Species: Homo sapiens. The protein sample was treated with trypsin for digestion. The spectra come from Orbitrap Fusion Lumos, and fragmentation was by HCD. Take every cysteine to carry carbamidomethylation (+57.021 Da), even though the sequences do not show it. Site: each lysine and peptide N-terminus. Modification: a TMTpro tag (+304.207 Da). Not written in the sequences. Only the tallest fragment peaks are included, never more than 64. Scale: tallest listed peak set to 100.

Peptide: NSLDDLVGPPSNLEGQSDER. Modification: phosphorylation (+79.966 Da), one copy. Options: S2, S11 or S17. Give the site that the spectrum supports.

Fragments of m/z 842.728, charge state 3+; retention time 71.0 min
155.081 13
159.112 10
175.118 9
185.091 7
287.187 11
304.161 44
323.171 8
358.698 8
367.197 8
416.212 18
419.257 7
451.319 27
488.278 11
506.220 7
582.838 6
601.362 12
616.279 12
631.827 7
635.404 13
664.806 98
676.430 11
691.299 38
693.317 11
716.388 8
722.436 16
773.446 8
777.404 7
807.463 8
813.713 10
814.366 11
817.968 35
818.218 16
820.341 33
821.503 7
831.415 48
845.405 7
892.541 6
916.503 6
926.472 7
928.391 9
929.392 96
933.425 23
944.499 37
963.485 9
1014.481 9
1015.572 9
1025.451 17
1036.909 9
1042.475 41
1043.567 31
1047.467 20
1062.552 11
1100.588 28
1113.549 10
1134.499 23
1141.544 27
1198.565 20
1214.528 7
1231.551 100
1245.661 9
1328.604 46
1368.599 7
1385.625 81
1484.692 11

S2 is the modified position, so the peptide reads NS[Phospho]LDDLVGPPSNLEGQSDER. Agreement with y12++ at 664.806, b5+ at 929.392 and y11+ at 1231.551 is found for S2 but not for S11. ion(s): y12++ at 664.806, b5+ at 929.392 and y11+ at 1231.551 | fits: S2 | does not fit: S17.

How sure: 0.99
Matched peaks: 1231.551 is y11+, 664.806 is y12++, 929.392 is b5+, 1385.625 is y13+, 831.415 is b5-H3PO4+, 1328.604 is y12+, 304.161 is y2+, 1042.475 is b6+, 691.299 is y6+, 944.499 is b6-H3PO4+, 820.341 is y7+, 1043.567 is b7-H3PO4+, 1100.588 is b8-H3PO4+, 1141.544 is b7+, 1134.499 is y10+, 933.425 is y8+, 1047.467 is y9+, 1198.565 is b8+, 1025.451 is b6-NH3+, 155.081 is GP internal, 616.279 is y11++, 601.362 is b3-H3PO4+, 488.278 is b2-H3PO4+, 693.317 is y13++, 814.366 is b4+, 1484.692 is y14+, 1113.549 is a7+, 1014.481 is a6+, 175.118 is y1+, 716.388 is b4-H3PO4+, 506.220 is y4+, 1368.599 is y13-NH3+, 185.091 is PS internal, 419.257 is b1+, 1214.528 is y11-NH3+